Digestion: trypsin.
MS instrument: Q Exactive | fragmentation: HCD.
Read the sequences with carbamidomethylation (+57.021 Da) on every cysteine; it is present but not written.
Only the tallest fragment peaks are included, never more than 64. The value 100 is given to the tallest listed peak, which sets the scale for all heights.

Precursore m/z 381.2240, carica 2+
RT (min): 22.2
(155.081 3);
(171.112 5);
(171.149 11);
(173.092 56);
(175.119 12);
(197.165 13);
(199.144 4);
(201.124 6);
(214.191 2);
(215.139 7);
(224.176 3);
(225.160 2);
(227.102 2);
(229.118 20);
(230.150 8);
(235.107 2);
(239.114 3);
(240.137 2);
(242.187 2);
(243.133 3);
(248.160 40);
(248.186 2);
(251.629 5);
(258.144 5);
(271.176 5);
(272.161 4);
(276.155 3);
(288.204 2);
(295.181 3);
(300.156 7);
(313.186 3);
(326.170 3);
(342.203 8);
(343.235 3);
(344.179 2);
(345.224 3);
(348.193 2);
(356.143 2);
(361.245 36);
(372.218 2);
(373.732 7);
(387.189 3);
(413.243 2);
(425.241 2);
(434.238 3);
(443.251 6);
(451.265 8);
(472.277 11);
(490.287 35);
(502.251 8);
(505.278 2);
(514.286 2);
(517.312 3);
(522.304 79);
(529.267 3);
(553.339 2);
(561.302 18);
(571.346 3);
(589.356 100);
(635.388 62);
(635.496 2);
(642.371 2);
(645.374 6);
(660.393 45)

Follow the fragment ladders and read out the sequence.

Precursor m/z 381.2240 at 2+ works out to 760.433 Da neutral mass.

The y ladder begins at 19.018 (water plus a proton) and is read from the C-terminus:
y2 248.160: +229.142 = a mass that would fit K + T
y3 361.245: +113.085 = L/I
y4 490.287: +129.042 = E
y5 589.356: +99.069 = V
y6 660.393: +71.037 = A
What is left from the last y ion to MH+: 101.05 = T

Beginning at a proton (1.007), read the b ions from the N-terminus:
b2 173.092: +172.085 = a mass that would fit A + T
b3 272.161: +99.069 = V
b5 514.286: +242.125 = a mass that would fit E + L/I, or K + N
How far from the last b ion to MH+ minus water? 229.14 = a mass that would fit K + T

Together the steps give TAVEL<229.142>, with each open stretch written as its mass. L = Leu or Ile.

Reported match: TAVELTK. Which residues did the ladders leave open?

TK accounts for the 229.142 gap (calc. 229.143).
Total: 760.433 Da calculated, 760.433 Da from the precursor.

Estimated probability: 99%
Fragment matches:
248.160,y2
361.245,y3
490.287,y4
589.356,y5
295.181,y5++
660.393,y6
173.092,b2
272.161,b3
514.286,b5
230.150,y2-H2O
343.235,y3-H2O
472.277,y4-H2O
571.346,y5-H2O
155.081,b2-H2O
372.218,precursor-H2O++
171.112,internal AV
201.124,internal VE-CO
215.139,internal LT
229.118,internal VE
243.133,internal EL
300.156,internal AVE
326.170,internal ELT-H2O
342.203,internal VEL
344.179,internal ELT
413.243,internal AVEL
443.251,internal VELT